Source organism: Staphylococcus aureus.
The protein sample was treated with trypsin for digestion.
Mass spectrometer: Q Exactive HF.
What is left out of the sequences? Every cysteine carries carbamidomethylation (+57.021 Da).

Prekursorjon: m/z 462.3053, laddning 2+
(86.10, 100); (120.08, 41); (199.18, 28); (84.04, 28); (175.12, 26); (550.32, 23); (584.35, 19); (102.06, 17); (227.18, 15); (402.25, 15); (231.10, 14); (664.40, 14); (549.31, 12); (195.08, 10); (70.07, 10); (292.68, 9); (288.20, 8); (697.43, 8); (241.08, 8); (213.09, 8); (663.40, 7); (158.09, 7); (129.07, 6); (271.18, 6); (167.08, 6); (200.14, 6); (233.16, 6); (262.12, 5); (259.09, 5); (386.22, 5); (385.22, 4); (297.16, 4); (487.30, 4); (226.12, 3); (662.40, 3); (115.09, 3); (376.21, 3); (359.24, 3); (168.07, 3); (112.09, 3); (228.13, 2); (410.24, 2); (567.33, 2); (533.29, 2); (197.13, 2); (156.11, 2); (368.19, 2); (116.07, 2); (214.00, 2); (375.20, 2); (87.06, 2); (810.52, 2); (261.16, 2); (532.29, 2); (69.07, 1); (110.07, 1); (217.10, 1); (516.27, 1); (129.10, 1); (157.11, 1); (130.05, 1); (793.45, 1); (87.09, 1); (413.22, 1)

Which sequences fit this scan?
IILPQAIR (0.99)

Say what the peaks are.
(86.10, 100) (immonium L/I); (120.08, 41) (?); (199.18, 28) (a2); (84.04, 28) (immonium Q-NH3); (175.12, 26) (y1); (550.32, 23) (?); (584.35, 19) (y5); (102.06, 17) (?); (227.18, 15) (b2); (402.25, 15) (?); (231.10, 14) (?); (664.40, 14) (?); (549.31, 12) (?); (195.08, 10) (?); (70.07, 10) (immonium P); (292.68, 9) (y5++); (288.20, 8) (y2); (697.43, 8) (y6); (241.08, 8) (?); (213.09, 8) (?); (663.40, 7) (?); (158.09, 7) (y1-NH3); (129.07, 6) (?); (271.18, 6) (y2-NH3); (167.08, 6) (?); (200.14, 6) (?); (233.16, 6) (?); (262.12, 5) (?); (259.09, 5) (?); (386.22, 5) (?); (385.22, 4) (?); (297.16, 4) (int PQA); (487.30, 4) (y4); (226.12, 3) (int PQ); (662.40, 3) (?); (115.09, 3) (?); (376.21, 3) (?); (359.24, 3) (y3); (168.07, 3) (?); (112.09, 3) (immonium R-NH3); (228.13, 2) (?); (410.24, 2) (int LPQA); (567.33, 2) (y5-NH3); (533.29, 2) (?); (197.13, 2) (?); (156.11, 2) (?); (368.19, 2) (?); (116.07, 2) (?); (214.00, 2) (?); (375.20, 2) (?); (87.06, 2) (?); (810.52, 2) (y7); (261.16, 2) (?); (532.29, 2) (?); (69.07, 1) (?); (110.07, 1) (?); (217.10, 1) (?); (516.27, 1) (?); (129.10, 1) (?); (157.11, 1) (y1-H2O); (130.05, 1) (?); (793.45, 1) (?); (87.09, 1) (?); (413.22, 1) (?)

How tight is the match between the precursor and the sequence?
Expected m/z 462.3055; deviation -0.4 ppm.